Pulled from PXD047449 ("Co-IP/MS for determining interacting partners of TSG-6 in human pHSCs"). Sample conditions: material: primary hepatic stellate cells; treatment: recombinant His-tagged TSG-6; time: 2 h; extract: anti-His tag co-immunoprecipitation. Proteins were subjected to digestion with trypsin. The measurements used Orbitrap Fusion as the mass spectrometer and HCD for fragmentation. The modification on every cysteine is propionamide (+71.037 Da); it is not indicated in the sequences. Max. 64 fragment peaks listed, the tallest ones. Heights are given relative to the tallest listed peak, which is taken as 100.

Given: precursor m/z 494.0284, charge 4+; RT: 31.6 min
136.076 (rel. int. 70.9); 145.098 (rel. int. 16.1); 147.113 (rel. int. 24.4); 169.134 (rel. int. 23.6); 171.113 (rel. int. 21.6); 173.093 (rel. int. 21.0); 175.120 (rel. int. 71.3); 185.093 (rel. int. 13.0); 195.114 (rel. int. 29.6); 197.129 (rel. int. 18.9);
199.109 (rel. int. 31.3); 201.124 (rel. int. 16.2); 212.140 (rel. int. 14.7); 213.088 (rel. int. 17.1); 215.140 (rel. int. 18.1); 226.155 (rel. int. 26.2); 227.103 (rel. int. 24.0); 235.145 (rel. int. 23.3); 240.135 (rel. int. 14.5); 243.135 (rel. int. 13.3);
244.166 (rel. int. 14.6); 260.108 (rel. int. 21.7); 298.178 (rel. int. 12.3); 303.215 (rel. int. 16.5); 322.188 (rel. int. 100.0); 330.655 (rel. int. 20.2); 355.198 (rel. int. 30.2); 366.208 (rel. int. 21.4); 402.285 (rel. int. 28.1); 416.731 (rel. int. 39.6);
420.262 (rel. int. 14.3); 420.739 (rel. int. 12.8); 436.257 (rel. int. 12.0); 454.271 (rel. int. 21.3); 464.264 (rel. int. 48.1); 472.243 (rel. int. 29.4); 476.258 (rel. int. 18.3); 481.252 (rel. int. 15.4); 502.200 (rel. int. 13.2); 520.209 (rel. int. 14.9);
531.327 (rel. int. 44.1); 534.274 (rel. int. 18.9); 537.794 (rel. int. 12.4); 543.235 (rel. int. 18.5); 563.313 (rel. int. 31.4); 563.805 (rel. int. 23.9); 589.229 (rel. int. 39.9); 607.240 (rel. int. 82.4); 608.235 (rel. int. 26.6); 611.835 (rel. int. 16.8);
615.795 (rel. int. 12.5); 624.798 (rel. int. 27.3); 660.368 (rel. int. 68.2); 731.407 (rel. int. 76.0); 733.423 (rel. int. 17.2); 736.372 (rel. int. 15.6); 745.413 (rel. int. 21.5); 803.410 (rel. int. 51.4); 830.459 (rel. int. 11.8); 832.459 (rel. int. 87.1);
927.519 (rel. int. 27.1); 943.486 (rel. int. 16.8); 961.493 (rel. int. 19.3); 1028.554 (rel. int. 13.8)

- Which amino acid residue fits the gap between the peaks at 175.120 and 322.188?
  A difference of 147.068 is observed; it matches phenylalanine (F), residue mass 147.068.

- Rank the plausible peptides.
  TPVPEKVPPPKPATPDFR [99%]

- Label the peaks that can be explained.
  175.120 is y1, 322.188 is y2, 534.274 is y4, 803.410 is y7, 1028.554 is y9, 563.313 is y10(2+), 611.835 is y11(2+), 199.109 is b2, 298.178 is b3, 733.423 is b7-H2O, 171.113 is a2, 355.198 is int PEK, 420.262 is int PPPK, 454.271 is int VPEK

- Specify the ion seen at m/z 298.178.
  The peak at m/z 298.178 comes from b3, that is, the first 3 residues (TPV), charge 1+.

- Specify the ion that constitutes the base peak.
  m/z 322.188 represents y2, namely the last 2 residues (FR), charge 1+.

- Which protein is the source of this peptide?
  Myosin light chain kinase, smooth muscle (MYLK, Q15746), residues 965 to 982.

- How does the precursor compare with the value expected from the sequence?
  Since the calculated m/z is 494.0268, the error works out to +3.2 ppm.